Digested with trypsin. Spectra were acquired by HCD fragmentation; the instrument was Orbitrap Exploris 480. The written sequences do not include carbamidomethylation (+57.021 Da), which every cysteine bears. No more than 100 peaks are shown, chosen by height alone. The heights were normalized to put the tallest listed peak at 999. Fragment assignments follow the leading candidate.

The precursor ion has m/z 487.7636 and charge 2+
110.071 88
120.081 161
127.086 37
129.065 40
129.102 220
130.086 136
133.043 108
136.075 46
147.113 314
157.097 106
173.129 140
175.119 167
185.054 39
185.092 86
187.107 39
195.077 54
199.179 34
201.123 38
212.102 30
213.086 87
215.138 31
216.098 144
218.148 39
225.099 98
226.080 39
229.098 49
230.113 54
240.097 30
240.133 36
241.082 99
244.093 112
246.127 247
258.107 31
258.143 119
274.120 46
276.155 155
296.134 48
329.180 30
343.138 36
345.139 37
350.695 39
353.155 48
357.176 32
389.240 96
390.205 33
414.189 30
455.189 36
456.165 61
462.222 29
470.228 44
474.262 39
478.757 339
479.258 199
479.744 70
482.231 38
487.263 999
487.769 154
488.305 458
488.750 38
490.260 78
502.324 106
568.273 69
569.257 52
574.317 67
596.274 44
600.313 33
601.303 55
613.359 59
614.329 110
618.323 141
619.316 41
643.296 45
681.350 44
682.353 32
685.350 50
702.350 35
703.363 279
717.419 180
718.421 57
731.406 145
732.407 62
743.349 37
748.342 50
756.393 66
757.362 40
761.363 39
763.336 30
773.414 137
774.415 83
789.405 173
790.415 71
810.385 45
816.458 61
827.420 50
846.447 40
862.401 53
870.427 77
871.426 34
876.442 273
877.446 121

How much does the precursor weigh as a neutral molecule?
By the relation M = (m/z − 1.00728) × 2, M is 973.513 Da.

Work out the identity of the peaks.
147.113 is y1 +K, 276.155 is y2 +E, 389.240 is y3 +L, 502.324 is y4 +L, 717.419 is y6 +SQ, 846.447 is y7 +E, 258.107 is b2 +QE, 345.139 is b3 +S, 129.102 is y1-H2O, 130.086 is y1-NH3, 258.143 is y2-H2O, 613.359 is y5-NH3, 350.695 is y6-NH3²⁺, 240.097 is b2-H2O, 241.082 is b2-NH3, 455.189 is b4-H2O, 456.165 is b4-NH3, 568.273 is b5-H2O, 569.257 is b5-NH3, 681.350 is b6-H2O, 810.385 is b7-H2O, 230.113 is a2, 478.757 is p-H2O²⁺, 329.180 is int. SQL, 479.258 is p-H2O²⁺ iso1, 682.353 is b6-H2O iso1, 718.421 is y6 iso1

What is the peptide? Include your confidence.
{"QESQLLEK": "almost certain, 99%"}

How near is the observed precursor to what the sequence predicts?
By calculation the m/z is 487.7613, which means an error of +4.7 ppm.

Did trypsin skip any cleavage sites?
Zero missed sites.

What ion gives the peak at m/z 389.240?
The m/z 389.240 peak is y3, meaning the last 3 residues (LEK), charge 1+.